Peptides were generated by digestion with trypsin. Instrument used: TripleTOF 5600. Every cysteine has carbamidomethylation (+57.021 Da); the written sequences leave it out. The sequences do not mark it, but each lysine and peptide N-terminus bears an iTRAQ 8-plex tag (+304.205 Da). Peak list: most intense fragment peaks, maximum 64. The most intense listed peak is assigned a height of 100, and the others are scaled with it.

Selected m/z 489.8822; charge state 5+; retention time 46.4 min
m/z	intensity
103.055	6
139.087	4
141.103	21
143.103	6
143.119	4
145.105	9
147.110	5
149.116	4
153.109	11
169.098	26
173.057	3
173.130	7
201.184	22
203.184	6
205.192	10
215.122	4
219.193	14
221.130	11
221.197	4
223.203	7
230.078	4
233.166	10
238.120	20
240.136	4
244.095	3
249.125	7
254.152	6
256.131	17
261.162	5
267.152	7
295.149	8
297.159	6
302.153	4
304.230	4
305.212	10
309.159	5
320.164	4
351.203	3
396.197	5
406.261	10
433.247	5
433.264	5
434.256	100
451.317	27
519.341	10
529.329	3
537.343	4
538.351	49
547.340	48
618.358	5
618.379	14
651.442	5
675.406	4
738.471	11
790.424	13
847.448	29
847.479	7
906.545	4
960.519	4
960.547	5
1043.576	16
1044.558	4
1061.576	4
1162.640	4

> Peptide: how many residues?
18 amino acid residues.

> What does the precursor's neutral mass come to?
M = (m/z − 1.00728) × 5 = 2444.375 Da.

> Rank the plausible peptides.
EIAGDGLTFFIAPASISK [99%]

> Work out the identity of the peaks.
int. AP-CO: 141.103
int. AP: 169.098
int. GD: 173.057
int. TF-CO: 221.130
int. GDG: 230.078
int. PAS-H2O: 238.120
int. APA: 240.136
int. AGD: 244.095
int. TF: 249.125
int. PAS: 256.131
y2-NH3²⁺: 261.162
cleaved tag: 305.212
a1: 406.261
b1: 434.256
y1: 451.317
a2: 519.341
b2-H2O: 529.329
y2: 538.351
b2: 547.340
b3: 618.379
y3: 651.442
b4: 675.406
y4: 738.471
b5: 790.424
b6: 847.448
y6: 906.545
b7: 960.519
b8-H2O: 1043.576
b8: 1061.576

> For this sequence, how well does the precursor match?
By calculation the m/z is 489.8828, which means an error of -1.2 ppm.